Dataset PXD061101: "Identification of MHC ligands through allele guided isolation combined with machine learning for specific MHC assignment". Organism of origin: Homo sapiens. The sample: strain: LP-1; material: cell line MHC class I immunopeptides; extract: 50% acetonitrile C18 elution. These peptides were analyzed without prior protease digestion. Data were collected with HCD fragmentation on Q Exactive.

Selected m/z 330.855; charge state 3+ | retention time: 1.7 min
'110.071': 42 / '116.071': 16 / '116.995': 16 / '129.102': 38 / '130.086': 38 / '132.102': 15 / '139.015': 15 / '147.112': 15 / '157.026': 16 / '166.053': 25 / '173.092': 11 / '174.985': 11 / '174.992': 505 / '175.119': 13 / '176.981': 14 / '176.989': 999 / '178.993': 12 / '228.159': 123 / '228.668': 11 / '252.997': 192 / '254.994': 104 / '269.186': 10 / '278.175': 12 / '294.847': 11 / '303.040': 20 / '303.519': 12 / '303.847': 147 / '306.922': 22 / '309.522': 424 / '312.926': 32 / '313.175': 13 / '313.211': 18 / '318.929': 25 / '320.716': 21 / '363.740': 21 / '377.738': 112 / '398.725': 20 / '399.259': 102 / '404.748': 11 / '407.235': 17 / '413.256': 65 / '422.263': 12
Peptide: IRTIRNAM(ox)
Match confidence: fairly confident
Formula: C40H75N15O12S
Monoisotopic mass: 989.5440 Da
Matched intensity: 20%
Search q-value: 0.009
Matched peaks: y1 = 166.053, y2-CH4SO = 173.092, p-CH4SO 3+ = 309.522, b5 2+ = 320.716, b6 2+ = 377.738, b7-NH3 2+ = 404.748, b7 2+ = 413.256